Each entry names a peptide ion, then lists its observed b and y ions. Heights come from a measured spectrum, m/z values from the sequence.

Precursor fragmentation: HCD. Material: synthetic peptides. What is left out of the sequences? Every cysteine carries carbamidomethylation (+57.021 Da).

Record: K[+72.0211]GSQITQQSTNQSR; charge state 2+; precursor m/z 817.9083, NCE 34
175.119	66	y1
258.145	254	b2
262.151	90	y2
345.177	252	b3
390.210	62	y3
473.235	231	b4
504.252	90	y4
586.320	78	b5
605.300	116	y5
687.367	20	b6
692.332	364	y6
815.426	19	b7
820.391	321	y7
943.484	14	b8
948.449	333	y8
1049.497	999	y9
1162.581	358	y10
1290.640	102	y11
1377.672	100	y12
1434.693	115	y13

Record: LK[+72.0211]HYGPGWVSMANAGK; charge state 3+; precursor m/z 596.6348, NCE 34
147.113	53	y1
204.134	114	y2
275.171	182	y3
296.150	7	y6++
314.207	78	b2
336.179	13	b5++
339.666	7	y7++
384.706	16	b6++
389.214	162	y4
413.216	31	b7++
451.266	208	b3
460.251	343	y5
506.256	120	b8++
555.790	16	b9++
559.277	12	y11++
591.292	217	y6
599.306	7	b10++
614.330	96	b4
669.319	8	y13++
671.351	151	b5
678.324	999	y7
737.848	6	y14++
768.404	12	b6
777.392	276	y8
825.425	274	b7
963.472	29	y9
1011.505	249	b8
1020.493	40	y10
1110.573	21	b9
1117.546	6	y11
1174.567	7	y12
1197.605	6	b10

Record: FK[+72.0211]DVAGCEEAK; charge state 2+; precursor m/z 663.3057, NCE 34
147.113	252	y1
218.150	255	y2
347.193	160	y3
348.192	687	b2
463.219	999	b3
476.235	178	y4
562.287	87	b4
633.324	67	b5
693.287	172	y6